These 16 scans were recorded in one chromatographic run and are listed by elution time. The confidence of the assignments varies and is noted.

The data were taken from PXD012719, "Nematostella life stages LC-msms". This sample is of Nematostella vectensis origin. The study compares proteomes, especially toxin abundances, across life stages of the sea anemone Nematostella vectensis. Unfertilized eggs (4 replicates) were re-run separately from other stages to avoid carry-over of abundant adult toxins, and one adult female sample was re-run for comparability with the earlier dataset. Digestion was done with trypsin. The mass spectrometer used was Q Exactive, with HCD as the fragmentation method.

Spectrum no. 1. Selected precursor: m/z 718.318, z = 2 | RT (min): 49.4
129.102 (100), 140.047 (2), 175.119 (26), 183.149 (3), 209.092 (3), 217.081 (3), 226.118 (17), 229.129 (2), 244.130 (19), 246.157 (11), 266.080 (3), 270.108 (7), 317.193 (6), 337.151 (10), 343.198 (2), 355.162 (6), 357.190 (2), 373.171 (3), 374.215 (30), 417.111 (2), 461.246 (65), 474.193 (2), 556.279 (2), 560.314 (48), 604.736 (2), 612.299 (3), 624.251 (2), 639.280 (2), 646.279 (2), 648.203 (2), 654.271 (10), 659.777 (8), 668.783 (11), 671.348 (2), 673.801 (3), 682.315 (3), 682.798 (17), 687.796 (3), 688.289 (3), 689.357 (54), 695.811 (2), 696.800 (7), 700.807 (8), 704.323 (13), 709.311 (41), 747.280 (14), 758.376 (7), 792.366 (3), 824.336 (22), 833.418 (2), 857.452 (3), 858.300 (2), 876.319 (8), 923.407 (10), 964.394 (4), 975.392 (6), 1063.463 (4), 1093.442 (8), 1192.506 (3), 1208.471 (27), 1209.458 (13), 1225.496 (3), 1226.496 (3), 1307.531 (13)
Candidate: KDEWWQ[Deamidated]SENGR, very weak / KDEWWQSEN[Deamidated]GR, very weak
Peaks accounted for (top candidate): 175.119 y1+, 226.118 b2-H2O+, 244.130 b2+, 337.151 y6-H2O++, 355.162 b3-H2O+, 373.171 b3+, 654.271 y10++, 709.311 precursor-H2O++, 1063.463 y8+, 1192.506 y9+, 1307.531 y10+

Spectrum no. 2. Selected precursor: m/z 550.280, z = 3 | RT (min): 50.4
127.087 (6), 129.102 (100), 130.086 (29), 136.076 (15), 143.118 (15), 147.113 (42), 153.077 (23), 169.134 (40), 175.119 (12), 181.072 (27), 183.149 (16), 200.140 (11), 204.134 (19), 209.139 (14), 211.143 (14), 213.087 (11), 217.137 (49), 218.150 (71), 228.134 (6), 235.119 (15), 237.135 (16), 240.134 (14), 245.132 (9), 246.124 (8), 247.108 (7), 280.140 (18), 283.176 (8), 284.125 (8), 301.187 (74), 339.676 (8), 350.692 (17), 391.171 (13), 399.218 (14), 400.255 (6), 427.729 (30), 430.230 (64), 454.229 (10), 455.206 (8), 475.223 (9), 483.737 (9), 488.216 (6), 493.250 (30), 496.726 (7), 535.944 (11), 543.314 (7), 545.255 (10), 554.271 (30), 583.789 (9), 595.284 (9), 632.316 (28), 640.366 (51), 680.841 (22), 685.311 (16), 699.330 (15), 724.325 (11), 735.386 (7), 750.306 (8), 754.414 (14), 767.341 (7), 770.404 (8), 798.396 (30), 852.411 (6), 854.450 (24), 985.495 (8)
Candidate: unknown

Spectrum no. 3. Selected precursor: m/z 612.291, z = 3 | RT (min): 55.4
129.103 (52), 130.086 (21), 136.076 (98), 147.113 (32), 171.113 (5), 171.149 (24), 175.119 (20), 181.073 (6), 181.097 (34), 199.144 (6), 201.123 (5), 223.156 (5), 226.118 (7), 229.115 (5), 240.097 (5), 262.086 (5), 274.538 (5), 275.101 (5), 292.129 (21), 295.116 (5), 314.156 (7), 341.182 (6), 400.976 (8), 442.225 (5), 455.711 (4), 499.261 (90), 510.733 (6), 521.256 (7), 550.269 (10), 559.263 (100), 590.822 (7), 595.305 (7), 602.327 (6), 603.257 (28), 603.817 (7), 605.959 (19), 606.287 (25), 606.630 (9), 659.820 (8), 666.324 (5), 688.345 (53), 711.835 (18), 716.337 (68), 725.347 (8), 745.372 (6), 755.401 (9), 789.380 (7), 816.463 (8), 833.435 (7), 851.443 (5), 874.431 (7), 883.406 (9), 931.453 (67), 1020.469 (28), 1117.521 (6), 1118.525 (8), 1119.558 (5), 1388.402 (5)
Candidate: EREMGIPPEQSMETAK selected as M+2, strong
Elemental formula: C75H125N21O28S2 | Monoisotopic mass: 1831.8444 Da | Matched intensity: 39% | Bond coverage: 4 of 15 | Taxon: Nematostella vectensis | Order taken from the database: E1-G5, P8-A15
Peaks accounted for: 129.103 y1-H2O+, 130.086 y1-NH3+, 147.113 y1+, 201.123 y2-NH3+, 510.733 y9++, 559.263 y10++, 603.257 b5+, 688.345 a6+, 716.337 b6+, 1020.469 y9+, 1117.521 y10+, 1118.525 y10+ 13C

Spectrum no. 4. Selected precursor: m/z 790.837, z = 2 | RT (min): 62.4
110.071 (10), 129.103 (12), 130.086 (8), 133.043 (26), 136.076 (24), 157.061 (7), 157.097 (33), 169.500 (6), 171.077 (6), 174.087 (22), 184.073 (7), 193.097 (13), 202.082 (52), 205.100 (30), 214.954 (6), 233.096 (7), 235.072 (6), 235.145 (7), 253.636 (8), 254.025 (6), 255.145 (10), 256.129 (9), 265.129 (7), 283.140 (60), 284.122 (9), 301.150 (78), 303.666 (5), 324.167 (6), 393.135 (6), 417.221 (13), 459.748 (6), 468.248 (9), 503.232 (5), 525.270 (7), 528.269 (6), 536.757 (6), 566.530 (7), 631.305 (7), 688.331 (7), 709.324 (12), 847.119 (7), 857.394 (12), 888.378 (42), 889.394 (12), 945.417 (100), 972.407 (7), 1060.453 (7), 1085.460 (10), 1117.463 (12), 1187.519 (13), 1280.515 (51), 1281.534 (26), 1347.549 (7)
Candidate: NSVYGD[Carbamidomethyl]PC[Carbamidomethyl]YGTYK, weak / NSVYGDPC[Carbamidomethyl]YGTYK[Carbamidomethyl], very weak
Peaks accounted for (top candidate): 129.103 y1-H2O+, 130.086 y1-NH3+, 133.043 immonium C(cam), 136.076 immonium Y, 174.087 a2+, 184.073 b2-H2O+, 202.082 b2+, 283.140 b3-H2O+, 284.122 b3-NH3+, 301.150 b3+, 468.248 y4+, 503.232 b5-H2O+, 631.305 y5+, 888.378 y7+, 1060.453 y8+, 1117.463 y9+, 1280.515 y10+

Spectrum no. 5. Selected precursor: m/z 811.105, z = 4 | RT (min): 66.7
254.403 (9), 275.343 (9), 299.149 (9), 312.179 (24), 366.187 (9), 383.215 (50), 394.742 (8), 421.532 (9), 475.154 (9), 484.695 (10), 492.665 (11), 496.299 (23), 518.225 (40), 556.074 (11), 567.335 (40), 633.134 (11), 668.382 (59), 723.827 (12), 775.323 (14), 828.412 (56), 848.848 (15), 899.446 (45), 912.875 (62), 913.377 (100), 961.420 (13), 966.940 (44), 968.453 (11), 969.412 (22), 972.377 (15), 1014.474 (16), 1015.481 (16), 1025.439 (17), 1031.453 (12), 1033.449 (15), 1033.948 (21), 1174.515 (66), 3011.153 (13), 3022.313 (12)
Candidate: MTEEEQHSPHTPGSFEIQC[Carbamidomethyl]DAC[Carbamidomethyl]TAIAHR selected as M+2, strong
Elemental formula: C133H203N41O48S3 | Monoisotopic mass: 3238.3866 Da | Matched intensity: 77% | Bond coverage: 13 of 27 | Taxon: Nematostella vectensis | Order taken from the database: M1-S8, P9-T11, P12-E16, H27-R28
Peaks accounted for: 312.179 y2+, 366.187 y3-NH3+, 383.215 y3+, 496.299 y4+, 518.225 int. PGSFE, 567.335 y5+, 668.382 y6+, 828.412 y7+, 899.446 y8+, 912.875 b16++, 913.377 b16++ 13C, 966.940 y17++, 969.412 b17++, 972.377 b8+, 1014.474 y9+, 1015.481 y9+ 13C, 1033.449 b18++, 1033.948 b18++ 13C, 1174.515 y10+

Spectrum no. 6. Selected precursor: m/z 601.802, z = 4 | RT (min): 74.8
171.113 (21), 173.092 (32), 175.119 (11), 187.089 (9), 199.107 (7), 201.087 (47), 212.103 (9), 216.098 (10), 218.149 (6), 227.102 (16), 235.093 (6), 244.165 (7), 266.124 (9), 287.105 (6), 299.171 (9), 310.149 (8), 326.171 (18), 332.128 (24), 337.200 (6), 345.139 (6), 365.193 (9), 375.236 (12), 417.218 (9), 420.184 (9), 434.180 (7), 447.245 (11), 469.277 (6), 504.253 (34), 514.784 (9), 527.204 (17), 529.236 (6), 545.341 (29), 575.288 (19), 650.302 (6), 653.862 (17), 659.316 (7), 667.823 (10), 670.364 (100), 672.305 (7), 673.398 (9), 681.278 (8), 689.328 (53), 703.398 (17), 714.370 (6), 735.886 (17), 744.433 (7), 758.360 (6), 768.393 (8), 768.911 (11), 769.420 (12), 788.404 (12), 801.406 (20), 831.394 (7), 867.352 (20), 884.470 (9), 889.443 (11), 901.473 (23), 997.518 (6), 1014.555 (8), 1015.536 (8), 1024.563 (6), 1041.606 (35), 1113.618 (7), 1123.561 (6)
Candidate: C[Carbamidomethyl]GTHAPGWMVGAHPTVAQGLVTR selected as M+1, very strong
Elemental formula: C104H163N33O29S2 | Monoisotopic mass: 2402.1736 Da | Matched intensity: 28% | Bond coverage: 11 of 22 | Order taken from the database: C1-A5, P6-G7, G11-H13, P14-V16, G19-L20, V21-T22
Peaks accounted for: 175.119 y1+, 266.124 int. GAH, 299.171 int. VAQ, 310.149 int. THA, 337.200 y6++, 365.193 int. VGAH, 375.236 y3+, 434.180 b8++, 527.204 b5+, 545.341 y5+, 653.862 y13++, 673.398 y6+, 681.278 b7+, 703.398 y14++, 744.433 y7+, 768.911 y15++, 769.420 y15++ 13C, 867.352 b8+, 1024.563 y10-NH3+, 1041.606 y10+

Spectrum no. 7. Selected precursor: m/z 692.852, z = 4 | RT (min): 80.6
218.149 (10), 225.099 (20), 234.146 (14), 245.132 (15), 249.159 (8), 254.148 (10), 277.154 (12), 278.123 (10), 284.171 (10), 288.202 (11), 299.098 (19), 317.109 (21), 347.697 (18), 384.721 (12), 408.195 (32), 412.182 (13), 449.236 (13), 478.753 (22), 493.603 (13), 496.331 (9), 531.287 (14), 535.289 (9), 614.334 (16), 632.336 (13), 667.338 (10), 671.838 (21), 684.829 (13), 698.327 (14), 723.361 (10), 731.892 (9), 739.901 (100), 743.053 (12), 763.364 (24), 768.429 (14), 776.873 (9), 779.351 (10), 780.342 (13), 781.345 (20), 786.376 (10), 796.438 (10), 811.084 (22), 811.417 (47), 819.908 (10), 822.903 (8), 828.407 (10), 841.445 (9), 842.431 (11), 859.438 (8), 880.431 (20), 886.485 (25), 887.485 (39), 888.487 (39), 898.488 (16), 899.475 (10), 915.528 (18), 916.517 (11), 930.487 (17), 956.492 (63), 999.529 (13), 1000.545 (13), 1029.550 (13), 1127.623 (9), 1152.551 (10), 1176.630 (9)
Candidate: SHC[Carbamidomethyl]VTLSEGKEPSILETGFPAELHK selected as M+2, strong
Elemental formula: C121H192N32O40S | Monoisotopic mass: 2765.3694 Da | Matched intensity: 13% | Bond coverage: 9 of 24 | Taxon: Nematostella vectensis | Order taken from the database: S1-H2, C3-L6, S7-I14, P20-L23, H24-K25
Peaks accounted for: 225.099 b2+, 284.171 y2+, 347.697 y6++, 698.327 b6+, 763.364 b14++, 819.908 b15++, 828.407 b23+++, 841.445 y7+, 898.488 y8+, 999.529 y9+

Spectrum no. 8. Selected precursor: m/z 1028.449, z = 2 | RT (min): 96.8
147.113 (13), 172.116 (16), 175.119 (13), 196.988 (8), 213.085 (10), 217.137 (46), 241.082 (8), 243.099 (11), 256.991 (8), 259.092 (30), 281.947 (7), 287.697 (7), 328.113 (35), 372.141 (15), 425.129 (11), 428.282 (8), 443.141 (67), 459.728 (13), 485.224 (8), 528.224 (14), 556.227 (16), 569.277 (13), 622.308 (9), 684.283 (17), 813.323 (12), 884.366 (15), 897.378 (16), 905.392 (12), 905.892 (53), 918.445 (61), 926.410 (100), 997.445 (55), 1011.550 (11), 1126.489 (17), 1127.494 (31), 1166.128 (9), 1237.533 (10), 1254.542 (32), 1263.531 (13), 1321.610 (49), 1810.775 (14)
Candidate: MIPDDDLQEAPMEC[Carbamidomethyl]YVK selected as M+2, strong
Elemental formula: C87H136N20O31S3 | Monoisotopic mass: 2052.8843 Da | Matched intensity: 57% | Bond coverage: 7 of 16 | Taxon: Nematostella vectensis | Order taken from the database: M1-I2, P3-L7, P11-E13, C14-V16
Peaks accounted for: 147.113 y1+, 217.137 a2+, 328.113 int. PDD, 443.141 int. PDDD, 556.227 int. PDDDL, 569.277 y4+, 684.283 int. PDDDLQ, 905.392 y15++, 905.892 y15++ 13C, 926.410 y7+, 997.445 y8+, 1126.489 y9+, 1127.494 y9+ 13C, 1237.533 y10-NH3+, 1254.542 y10+

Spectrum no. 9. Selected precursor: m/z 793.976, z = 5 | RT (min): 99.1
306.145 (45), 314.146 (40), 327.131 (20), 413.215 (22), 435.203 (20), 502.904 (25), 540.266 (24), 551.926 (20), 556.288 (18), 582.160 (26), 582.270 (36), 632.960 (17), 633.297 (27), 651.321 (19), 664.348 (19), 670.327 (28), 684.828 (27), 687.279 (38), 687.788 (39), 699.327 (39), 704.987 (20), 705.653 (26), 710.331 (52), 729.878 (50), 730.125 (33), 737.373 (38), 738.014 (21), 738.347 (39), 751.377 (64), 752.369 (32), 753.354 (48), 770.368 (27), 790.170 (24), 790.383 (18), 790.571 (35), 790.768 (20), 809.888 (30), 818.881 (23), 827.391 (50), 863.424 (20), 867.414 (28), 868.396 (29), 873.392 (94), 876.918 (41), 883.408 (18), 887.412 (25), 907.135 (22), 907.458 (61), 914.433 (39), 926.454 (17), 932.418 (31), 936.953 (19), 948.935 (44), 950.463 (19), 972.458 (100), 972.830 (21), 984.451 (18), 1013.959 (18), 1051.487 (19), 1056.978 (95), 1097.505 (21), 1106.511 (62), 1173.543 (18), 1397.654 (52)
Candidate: TGFIHNFDKYSTQNVVSEYDLHSVMHYSNNAFAK selected as M+2, very strong
Elemental formula: C178H255N47O55S | Monoisotopic mass: 3962.8322 Da | Matched intensity: 48% | Bond coverage: 17 of 33 | Taxon: Nematostella vectensis | Order taken from the database: T1-F3, I4-H5, F7-D8, K9-Q13, S17-E18, S23-M25, N29-K34
Peaks accounted for: 306.145 b3+, 540.266 y14+++, 551.926 b14+++, 556.288 b5+, 632.960 y16+++, 633.297 y16+++ 13C, 664.348 y6+, 670.327 b6+, 684.828 y12++, 704.987 y18+++, 738.014 y19+++, 738.347 y19+++ 13C, 751.377 y7+, 753.354 y13++, 770.368 b13++, 790.170 precursor-NH3^5, 809.888 y14++, 818.881 b14-NH3++, 827.391 b14++, 867.414 y15++, 868.396 b15-NH3++, 876.918 b15++, 914.433 y8+, 926.454 b16++, 932.418 b8+, 948.935 y16++, 1051.487 y9+, 1056.978 y18++, 1097.505 y19-H2O++, 1106.511 y19++, 1173.543 b20++

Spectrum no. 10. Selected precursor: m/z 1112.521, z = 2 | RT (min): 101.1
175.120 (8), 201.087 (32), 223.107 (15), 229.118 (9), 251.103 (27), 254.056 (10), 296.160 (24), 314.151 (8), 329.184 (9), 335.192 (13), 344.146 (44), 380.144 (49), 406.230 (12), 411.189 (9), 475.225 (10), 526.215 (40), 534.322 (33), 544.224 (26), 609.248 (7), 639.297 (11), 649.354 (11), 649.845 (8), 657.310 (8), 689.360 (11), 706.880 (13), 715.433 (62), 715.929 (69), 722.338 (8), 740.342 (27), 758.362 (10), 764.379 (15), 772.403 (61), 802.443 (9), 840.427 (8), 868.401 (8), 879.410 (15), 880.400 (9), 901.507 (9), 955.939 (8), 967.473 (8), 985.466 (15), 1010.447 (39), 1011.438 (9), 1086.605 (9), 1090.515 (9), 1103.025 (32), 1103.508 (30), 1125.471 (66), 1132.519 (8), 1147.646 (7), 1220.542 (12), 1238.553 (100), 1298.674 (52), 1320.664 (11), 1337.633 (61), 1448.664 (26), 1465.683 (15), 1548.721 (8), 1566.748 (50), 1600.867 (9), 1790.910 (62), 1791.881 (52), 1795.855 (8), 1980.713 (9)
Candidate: EAIDDLTQVIDMDDDKASTK selected as M+1, very strong
Elemental formula: C91H151N23O39S | Monoisotopic mass: 2222.0260 Da | Matched intensity: 56% | Bond coverage: 14 of 19 | Order taken from the database: E1-A2, I3-D5, S18-K20
Peaks accounted for: 201.087 b2+, 229.118 int. ID, 296.160 b3-H2O+, 329.184 int. TQV, 335.192 y3+, 344.146 int. IDD, 406.230 y4+, 411.189 b4-H2O+, 526.215 b5-H2O+, 534.322 y5+, 544.224 b5+, 639.297 b6-H2O+, 649.354 y6+, 657.310 b6+, 740.342 b7-H2O+, 758.362 b7+, 764.379 y7+, 840.427 y15++, 868.401 b8-H2O+, 879.410 y8+, 967.473 b9-H2O+, 985.466 b9+, 1010.447 y9+, 1103.025 precursor-H2O++, 1103.508 precursor-NH3++, 1125.471 y10+, 1220.542 y11-H2O+, 1238.553 y11+, 1337.633 y12+, 1448.664 y13-NH3+, 1465.683 y13+, 1548.721 y14-H2O+, 1566.748 y14+

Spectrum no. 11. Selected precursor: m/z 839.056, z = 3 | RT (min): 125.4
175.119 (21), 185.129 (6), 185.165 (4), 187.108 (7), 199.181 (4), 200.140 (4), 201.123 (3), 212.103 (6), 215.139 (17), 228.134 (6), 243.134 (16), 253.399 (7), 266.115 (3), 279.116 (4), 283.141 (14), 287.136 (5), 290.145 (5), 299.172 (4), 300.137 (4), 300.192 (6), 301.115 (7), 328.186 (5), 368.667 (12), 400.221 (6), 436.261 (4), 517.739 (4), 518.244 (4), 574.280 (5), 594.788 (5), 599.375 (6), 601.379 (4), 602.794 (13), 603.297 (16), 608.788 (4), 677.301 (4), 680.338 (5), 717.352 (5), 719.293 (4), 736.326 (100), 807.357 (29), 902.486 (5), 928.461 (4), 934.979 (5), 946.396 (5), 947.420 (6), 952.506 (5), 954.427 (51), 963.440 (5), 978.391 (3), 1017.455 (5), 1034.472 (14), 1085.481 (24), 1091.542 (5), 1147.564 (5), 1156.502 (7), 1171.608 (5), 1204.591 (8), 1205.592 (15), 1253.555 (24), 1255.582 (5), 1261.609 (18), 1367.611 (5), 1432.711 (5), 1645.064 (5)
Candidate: TANLGQC[Carbamidomethyl]FAAINPAMFAPGYEDR selected as M+1, very strong
Elemental formula: C110H164N30O34S2 | Monoisotopic mass: 2513.1468 Da | Matched intensity: 64% | Bond coverage: 13 of 22 | Taxon: Nematostella vectensis | Order taken from the database: T1-N3, G5-A9, P18-E21
Peaks accounted for: 175.119 y1+, 185.129 int. AI, 200.140 int. NL-CO, 212.103 int. NP, 228.134 int. NL, 279.116 int. MF, 283.141 int. NPA, 287.136 b3+, 290.145 y2+, 299.172 int. ANL, 300.137 int. PAM, 368.667 y6++, 400.221 b4+, 518.244 int. PAMFA, 719.293 y6-NH3+, 736.326 y6+, 807.357 y7+, 946.396 b9-NH3+, 954.427 y8+, 963.440 b9+, 1017.455 b10-NH3+, 1034.472 b10+, 1085.481 y9+, 1147.564 b11+, 1156.502 y10+, 1253.555 y11+, 1261.609 b12+, 1367.611 y12+

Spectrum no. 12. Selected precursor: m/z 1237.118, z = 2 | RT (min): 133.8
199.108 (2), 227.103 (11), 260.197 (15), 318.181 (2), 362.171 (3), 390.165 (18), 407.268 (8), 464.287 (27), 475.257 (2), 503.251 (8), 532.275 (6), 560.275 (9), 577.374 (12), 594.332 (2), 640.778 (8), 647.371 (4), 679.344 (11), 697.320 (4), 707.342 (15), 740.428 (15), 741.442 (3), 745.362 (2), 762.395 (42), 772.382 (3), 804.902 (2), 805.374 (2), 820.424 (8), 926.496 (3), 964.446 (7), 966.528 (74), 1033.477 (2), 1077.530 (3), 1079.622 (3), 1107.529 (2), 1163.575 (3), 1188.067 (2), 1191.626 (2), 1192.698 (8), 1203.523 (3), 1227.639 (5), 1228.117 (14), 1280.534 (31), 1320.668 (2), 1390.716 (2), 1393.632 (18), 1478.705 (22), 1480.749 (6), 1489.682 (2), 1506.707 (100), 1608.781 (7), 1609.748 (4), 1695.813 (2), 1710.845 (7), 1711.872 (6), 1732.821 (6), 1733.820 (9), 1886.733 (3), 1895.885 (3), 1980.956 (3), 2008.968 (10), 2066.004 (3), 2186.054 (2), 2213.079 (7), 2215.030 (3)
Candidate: RVFIMDNC[Carbamidomethyl]EDLIPEYLGFIK selected as M+1, very strong
Elemental formula: C113H174N26O32S2 | Monoisotopic mass: 2471.2229 Da | Matched intensity: 80% | Bond coverage: 11 of 19 | Taxon: Nematostella vectensis | Order taken from the database: R1-M5, N7-D10, P13-E14
Peaks accounted for: 199.108 int. PE-CO, 227.103 int. PE, 260.197 y2+, 318.181 int. LGF, 390.165 int. PEY, 407.268 y3+, 464.287 y4+, 503.251 int. IPEY, 560.275 int. PEYLG, 577.374 y5+, 640.778 b10++, 647.371 b5+, 697.320 b11++, 707.342 int. PEYLGF, 740.428 y6+, 745.362 b6-NH3+, 762.395 b6+, 966.528 y8+, 1033.477 b17++, 1079.622 y9+, 1163.575 b19++, 1192.698 y10+, 1228.117 precursor-NH3++, 1280.534 b10+, 1393.632 b11+, 1489.682 b12-NH3+, 1506.707 b12+, 1710.845 y14+, 1732.821 b14+, 1733.820 b14+ 13C, 1895.885 b15+, 1980.956 a16+, 2008.968 b16+, 2066.004 b17+, 2213.079 b18+

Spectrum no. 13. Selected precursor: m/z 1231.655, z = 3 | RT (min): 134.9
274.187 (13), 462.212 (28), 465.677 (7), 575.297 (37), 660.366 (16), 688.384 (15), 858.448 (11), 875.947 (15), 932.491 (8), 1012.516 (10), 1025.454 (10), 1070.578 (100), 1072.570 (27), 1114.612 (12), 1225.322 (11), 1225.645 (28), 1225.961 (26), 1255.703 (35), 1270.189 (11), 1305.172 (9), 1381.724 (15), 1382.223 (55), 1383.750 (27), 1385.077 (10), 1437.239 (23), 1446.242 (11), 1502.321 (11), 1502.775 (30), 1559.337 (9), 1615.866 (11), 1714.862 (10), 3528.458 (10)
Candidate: WFQLILQHQNELAELLTTEQ[Deamidated]GKPLAESLGEVR selected as M+1, weak / WFQLILQHQN[Deamidated]ELAELLTTEQGKPLAESLGEVR selected as M+1, very weak / WFQLILQHQNELAELLTTEQGKPLAESLGEVR selected as M+2, very weak / WFQLILQ[Deamidated]HQNELAELLTTEQGKPLAESLGEVR selected as M+1, very weak
Taxon: Nematostella vectensis
Peaks accounted for (top candidate): 274.187 y2+, 462.212 b3+, 575.297 b4+, 660.366 y6+, 688.384 b5+, 858.448 y16++, 875.947 b14++, 932.491 b15++, 1070.578 y10+, 1225.322 precursor-H2O+++, 1225.645 precursor-NH3+++, 1255.703 y12+, 1305.172 y24-NH3++, 1382.223 y25++, 1437.239 y26-H2O++, 1446.242 y26++, 1502.775 y27++, 1559.337 y28++, 1615.866 y29++

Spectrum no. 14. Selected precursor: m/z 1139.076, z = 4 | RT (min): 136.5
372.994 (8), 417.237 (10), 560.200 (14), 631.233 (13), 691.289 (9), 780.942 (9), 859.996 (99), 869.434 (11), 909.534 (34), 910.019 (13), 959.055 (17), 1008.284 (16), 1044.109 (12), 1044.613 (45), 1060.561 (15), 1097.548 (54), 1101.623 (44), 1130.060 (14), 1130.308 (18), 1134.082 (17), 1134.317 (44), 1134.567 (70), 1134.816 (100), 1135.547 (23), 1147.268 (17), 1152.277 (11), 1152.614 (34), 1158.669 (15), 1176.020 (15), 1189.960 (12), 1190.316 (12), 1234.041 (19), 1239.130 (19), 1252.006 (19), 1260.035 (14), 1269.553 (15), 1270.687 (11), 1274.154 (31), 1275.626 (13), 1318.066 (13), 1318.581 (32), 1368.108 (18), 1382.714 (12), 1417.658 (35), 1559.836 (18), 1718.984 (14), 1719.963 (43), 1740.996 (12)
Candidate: EYDDFEWLYHC[Carbamidomethyl]LVTHNNIDAVVVPPLPARPLVTATAAESK selected as M+2, weak / EYDDFEWLYHC[Carbamidomethyl]LVTHN[Deamidated]NIDAVVVPPLPARPLVTATAAESK selected as M+1, very weak / EYDDFEWLYHC[Carbamidomethyl]LVTHNN[Deamidated]IDAVVVPPLPARPLVTATAAESK selected as M+1, very weak
Peaks accounted for (top candidate): 859.996 y17++, 909.534 y18++, 959.055 y19++, 1044.109 y21++, 1044.613 y21++ 13C, 1101.623 y22++, 1134.082 precursor-H2O++++, 1134.317 precursor-NH3++++, 1134.567 precursor-NH3++++ 13C, 1134.816 precursor-NH3++++ 13C2, 1260.035 b20-NH3++, 1318.066 b21++, 1718.984 y17+

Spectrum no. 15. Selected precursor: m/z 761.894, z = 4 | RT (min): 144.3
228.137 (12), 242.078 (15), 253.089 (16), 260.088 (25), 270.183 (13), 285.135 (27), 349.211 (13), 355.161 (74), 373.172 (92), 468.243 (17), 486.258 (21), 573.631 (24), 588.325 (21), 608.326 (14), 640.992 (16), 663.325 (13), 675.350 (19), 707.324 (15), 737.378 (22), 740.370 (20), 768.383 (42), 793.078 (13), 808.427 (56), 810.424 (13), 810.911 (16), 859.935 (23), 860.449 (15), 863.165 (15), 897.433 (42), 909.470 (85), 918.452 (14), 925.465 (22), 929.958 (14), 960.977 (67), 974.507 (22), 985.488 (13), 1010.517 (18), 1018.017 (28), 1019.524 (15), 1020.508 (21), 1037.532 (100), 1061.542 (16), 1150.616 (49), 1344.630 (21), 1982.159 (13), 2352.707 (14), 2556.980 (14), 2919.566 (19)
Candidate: FHEQPVIAIFHHYVMALLEQYQTTK selected as M+1, strong
Elemental formula: C143H211N35O37S | Monoisotopic mass: 3042.5426 Da | Matched intensity: 32% | Bond coverage: 11 of 24 | Taxon: Nematostella vectensis | Order taken from the database: F1-H2, E3-A8, I9-H12, Q20-Q22, T23-K25
Peaks accounted for: 285.135 b2+, 349.211 y3+, 355.161 int. EQP, 486.258 b12+++, 573.631 b14+++, 640.992 b16+++, 768.383 y6+, 810.424 b13++, 859.935 b14++, 897.433 y7+, 925.465 b15++, 960.977 b16++, 1010.517 y8+, 1061.542 y17++

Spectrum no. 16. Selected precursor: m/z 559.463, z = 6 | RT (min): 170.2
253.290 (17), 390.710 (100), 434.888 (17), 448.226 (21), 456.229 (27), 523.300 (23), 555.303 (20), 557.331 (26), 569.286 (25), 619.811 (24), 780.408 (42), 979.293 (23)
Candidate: SLKDLVMLLYETSLLTSGFTLEDPQVHSGR selected as M+2, weak
Peaks accounted for: 390.710 y7++, 448.226 y8++, 456.229 y4+, 555.303 y5+, 557.331 b5+, 569.286 y10++, 619.811 y11++, 780.408 y7+